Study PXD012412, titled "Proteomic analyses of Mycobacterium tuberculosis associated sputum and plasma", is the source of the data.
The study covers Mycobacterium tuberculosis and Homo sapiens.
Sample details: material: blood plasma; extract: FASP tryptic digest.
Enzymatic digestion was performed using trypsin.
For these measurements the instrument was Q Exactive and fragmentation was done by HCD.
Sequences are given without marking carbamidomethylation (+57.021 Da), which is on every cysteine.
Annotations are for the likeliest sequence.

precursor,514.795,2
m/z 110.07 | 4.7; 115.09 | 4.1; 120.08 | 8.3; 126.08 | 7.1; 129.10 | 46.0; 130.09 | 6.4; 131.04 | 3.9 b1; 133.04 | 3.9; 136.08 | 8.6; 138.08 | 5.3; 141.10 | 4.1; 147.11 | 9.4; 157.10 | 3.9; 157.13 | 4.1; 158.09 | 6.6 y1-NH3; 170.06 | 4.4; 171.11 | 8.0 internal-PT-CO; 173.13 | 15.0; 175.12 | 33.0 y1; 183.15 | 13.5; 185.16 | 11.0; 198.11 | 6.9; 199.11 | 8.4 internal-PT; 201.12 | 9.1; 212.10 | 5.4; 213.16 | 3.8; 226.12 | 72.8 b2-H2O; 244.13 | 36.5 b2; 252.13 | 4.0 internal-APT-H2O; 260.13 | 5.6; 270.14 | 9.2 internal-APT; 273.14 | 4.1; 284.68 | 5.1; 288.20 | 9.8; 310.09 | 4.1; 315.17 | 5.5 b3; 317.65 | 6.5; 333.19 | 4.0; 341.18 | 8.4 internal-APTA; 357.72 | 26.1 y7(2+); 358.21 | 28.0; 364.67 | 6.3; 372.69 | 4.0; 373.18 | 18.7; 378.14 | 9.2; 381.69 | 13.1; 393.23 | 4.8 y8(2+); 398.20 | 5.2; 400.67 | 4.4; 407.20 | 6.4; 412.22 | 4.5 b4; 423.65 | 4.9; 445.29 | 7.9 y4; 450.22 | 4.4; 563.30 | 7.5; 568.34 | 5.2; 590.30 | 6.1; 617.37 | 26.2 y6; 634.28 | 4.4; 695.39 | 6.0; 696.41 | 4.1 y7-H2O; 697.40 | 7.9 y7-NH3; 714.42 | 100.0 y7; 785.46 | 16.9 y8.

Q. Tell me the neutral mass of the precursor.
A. Taking the proton mass 1.00728 off the m/z and then multiplying by 2 gives 1027.575 Da.

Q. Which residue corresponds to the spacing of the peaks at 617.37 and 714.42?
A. The observed gap, 97.05, agrees with the residue mass of proline (P), 97.05.

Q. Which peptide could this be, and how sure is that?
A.
1. (+43.01)-SLAPTAAAKR (fairly high, 85%)
2. something unlisted (very low, 15%)